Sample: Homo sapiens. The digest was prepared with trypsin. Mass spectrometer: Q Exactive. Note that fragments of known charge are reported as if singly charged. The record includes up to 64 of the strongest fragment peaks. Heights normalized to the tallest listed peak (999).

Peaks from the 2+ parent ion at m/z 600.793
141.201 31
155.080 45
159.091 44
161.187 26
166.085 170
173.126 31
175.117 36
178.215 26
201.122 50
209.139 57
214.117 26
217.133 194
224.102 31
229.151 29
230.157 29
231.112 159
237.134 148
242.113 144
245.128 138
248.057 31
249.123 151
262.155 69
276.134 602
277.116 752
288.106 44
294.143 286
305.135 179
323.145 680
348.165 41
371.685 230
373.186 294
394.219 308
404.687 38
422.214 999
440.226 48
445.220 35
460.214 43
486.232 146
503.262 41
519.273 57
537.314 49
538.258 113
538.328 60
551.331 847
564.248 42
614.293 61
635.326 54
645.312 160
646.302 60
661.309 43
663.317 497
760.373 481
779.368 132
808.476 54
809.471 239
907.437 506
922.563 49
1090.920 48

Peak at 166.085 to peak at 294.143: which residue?
The step is 128.058; glutamine (Q) has residue mass 128.059 and matches it.

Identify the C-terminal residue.
Residue: phenylalanine (F).

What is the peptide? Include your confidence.
  GQHVPGSPFQF (99%)

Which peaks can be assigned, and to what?
y_1 166.085
y_2 294.143
y_4 538.258
y_7 779.368
b_3 323.145
b_4 422.214
b_7 663.317
b_8 760.373
b_9 907.437
y_2-H2O 276.134
y_2-NH3 277.116
b_3-H2O 305.135
b_7-H2O 645.312
b_8-H2O++ 371.685
b_9-H2O++ 445.220
a_4 394.219
a_7 635.326
internal-PG 155.080
internal-HV-CO 209.139
internal-PF-CO 217.133
internal-PGS-H2O 224.102
internal-HV 237.134
internal-PGS 242.113
internal-PF 245.128
internal-PFQ 373.186
internal-SPFQ 460.214
internal-PGSPF 486.232
internal-PGSPFQ 614.293

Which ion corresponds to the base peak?
It is b_4 at m/z 422.214: the first 4 residues (GQHV), charge 1+.

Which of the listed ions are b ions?
b3, b4, b7, b8 and b9.

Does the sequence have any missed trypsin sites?
It has none.

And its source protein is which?
Filamin-A (FLNA, P21333), residues 2218 to 2228 (other genes whose proteins hold it: 1).